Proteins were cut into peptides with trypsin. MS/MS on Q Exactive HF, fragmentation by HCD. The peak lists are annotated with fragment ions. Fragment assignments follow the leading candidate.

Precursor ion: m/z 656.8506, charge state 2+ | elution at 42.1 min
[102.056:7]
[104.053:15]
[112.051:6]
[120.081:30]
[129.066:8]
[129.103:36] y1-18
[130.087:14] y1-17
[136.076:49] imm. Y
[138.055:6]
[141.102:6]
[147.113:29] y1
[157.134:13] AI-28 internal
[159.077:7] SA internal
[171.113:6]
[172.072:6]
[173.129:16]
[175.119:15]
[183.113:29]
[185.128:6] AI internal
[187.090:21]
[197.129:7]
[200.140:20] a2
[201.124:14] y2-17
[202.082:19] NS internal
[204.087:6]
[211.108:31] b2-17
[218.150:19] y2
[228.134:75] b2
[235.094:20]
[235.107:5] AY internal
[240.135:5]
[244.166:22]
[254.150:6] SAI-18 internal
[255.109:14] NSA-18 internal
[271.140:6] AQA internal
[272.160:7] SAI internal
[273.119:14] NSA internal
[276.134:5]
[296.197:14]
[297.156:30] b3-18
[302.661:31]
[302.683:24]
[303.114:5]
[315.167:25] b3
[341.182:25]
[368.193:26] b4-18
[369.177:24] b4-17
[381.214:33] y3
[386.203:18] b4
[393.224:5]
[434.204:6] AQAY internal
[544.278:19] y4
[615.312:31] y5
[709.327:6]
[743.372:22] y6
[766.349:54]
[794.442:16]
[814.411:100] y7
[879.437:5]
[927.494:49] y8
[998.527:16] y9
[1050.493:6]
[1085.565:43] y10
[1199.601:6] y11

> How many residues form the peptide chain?
The peptide has 12 residues.

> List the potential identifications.
LNSAIAQAYYAK, probability 99%

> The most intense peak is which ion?
The signal at m/z 814.411 is annotated y7: the last 7 residues (AQAYYAK), charge 1+.

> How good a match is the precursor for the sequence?
The theoretical m/z is 656.8484, which gives an error of +3.3 ppm.

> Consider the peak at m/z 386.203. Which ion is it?
m/z 386.203: b4, the first 4 residues (LNSA), charge 1+.

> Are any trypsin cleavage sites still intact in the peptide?
It has none.